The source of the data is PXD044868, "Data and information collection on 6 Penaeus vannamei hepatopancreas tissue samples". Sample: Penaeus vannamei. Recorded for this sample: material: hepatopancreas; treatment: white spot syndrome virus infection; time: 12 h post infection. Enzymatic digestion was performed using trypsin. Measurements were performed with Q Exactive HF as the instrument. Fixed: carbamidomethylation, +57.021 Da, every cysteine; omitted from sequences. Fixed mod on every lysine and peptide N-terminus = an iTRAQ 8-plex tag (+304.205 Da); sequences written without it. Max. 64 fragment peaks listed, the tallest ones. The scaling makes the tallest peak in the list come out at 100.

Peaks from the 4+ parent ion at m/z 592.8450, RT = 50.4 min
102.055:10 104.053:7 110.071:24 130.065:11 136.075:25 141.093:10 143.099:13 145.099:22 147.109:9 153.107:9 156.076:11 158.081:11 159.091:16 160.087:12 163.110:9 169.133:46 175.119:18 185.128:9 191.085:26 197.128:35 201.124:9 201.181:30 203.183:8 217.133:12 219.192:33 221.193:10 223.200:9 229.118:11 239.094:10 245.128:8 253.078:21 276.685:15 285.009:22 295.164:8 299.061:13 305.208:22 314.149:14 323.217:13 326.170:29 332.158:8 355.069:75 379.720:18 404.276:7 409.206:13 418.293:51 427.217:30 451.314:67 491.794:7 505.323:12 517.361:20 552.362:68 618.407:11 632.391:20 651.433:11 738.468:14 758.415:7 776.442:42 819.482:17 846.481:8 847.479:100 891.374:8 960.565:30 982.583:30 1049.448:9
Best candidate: IVDSGAIPVETPFSVTK (prob. 99%)
PTMs: only the fixed ones | Theoretical neutral mass: 2367.3511 Da | Error: -0.1 ppm | Share of listed intensity explained: 44% | Backbone bonds with an ion: 11 of 16 | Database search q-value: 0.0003 | Taxon: Penaeus vannamei | Precursor neutral mass: 2367.351 Da | Residues the ladder does not order: S4-G5, P8-T11, P12-F13
Interpreted peaks: 102.055 = imm E | 276.685 = y2 2+ | 314.149 = internal PFS-H2O | 326.170 = internal PVE | 332.158 = internal PFS | 418.293 = b1 | 427.217 = internal PVET | 451.314 = y1 | 491.794 = y6 2+ | 517.361 = b2 | 552.362 = y2 | 632.391 = b3 | 651.433 = y3 | 738.468 = y4 | 776.442 = b5 | 819.482 = a6 | 847.479 = b6 | 960.565 = b7 | 982.583 = y6